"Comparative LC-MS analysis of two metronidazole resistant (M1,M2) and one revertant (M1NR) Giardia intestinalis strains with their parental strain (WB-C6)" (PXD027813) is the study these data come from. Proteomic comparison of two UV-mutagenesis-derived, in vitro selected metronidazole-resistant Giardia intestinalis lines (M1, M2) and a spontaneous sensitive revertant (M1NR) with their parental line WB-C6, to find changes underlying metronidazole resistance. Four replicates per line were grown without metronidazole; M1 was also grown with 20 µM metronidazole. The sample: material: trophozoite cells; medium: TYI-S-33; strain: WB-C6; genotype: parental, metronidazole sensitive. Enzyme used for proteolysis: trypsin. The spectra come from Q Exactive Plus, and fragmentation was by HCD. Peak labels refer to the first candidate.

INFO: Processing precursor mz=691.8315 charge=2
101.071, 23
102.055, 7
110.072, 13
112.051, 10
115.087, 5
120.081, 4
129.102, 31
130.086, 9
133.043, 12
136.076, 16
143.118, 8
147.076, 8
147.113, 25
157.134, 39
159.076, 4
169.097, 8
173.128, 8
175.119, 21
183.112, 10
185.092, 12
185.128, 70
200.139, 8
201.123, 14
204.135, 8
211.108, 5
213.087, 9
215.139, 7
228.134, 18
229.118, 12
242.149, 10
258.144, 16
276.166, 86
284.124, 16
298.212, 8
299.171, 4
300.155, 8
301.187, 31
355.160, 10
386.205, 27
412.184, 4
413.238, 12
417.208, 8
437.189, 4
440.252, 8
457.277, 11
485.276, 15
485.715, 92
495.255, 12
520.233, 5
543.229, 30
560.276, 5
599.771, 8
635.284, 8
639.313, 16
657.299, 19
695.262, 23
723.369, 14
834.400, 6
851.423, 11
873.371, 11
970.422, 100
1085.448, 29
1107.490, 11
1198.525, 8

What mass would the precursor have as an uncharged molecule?
Mass (neutral) 1381.648 Da, computed as (m/z − 1.00728) × 2.

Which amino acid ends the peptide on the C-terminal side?
It is arginine (R).

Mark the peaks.
y1 +R: 175.119
y2 +T: 276.166
y4 +ED: 520.233
y5 +H: 657.299
y7 +SE: 873.371
y7²⁺: 437.189
y8 +P: 970.422
y8²⁺: 485.715
y9 +D: 1085.448
y9²⁺: 543.229
y10 +I: 1198.525
y10²⁺: 599.771
y11²⁺ +A: 635.284
b2 +LA: 185.128
b3 +I: 298.212
b4 +D: 413.238
b10: 1107.490
a2: 157.134
int PS: 185.092
int ID-CO: 201.123
int DP: 213.087
int ID: 229.118
int AID: 300.155
int PSEHED: 695.262
Imm-E: 102.055
Imm-H: 110.072

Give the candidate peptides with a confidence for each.
LAIDPSEHEDTR (99%)

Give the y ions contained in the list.
y1, y2, y4, y5, y7, y8, y9, y10 and y11.